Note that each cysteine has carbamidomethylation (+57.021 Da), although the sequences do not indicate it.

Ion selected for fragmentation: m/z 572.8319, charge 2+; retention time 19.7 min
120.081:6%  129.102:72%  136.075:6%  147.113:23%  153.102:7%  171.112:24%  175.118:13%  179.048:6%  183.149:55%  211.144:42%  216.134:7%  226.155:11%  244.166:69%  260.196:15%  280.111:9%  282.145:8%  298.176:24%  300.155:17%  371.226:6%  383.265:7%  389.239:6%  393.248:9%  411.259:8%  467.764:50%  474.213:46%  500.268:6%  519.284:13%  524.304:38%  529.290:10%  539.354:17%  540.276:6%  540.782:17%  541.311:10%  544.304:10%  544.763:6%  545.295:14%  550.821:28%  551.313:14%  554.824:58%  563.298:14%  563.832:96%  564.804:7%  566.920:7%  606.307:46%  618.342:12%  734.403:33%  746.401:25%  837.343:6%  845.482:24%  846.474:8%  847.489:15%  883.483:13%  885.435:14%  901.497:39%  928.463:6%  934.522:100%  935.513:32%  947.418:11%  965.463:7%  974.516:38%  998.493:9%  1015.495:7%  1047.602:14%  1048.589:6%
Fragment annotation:
ion	m/z
y1 +K	147.11
y2 +P	244.17
y6	606.31
y7 +K	734.40
y8 +L	847.49
y9 +S	934.52
y9(2+)	467.76
y10 +L	1047.60
y10(2+)	524.30
b2 +PL	211.14
b3 +S	298.18
b4 +L	411.26
b5 +K	539.35
b9	901.50
y1-H2O	129.10
y2-H2O	226.16
b4-H2O	393.25
b9-H2O	883.48
a2	183.15
a4	383.27
precursor-H2O(2+)	563.83
KS internal	216.13
Potential peptides:
* PLSLKSSSTPK - 99%
Monoisotopic mass: 1143.6499 Da | Precursor error: -0.6 ppm | Intensity explained: 57% | Cleavages seen: 7 of 10

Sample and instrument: Sample conditions: run type: standard. Acquired with HCD fragmentation. These are synthetic peptides, not a digest.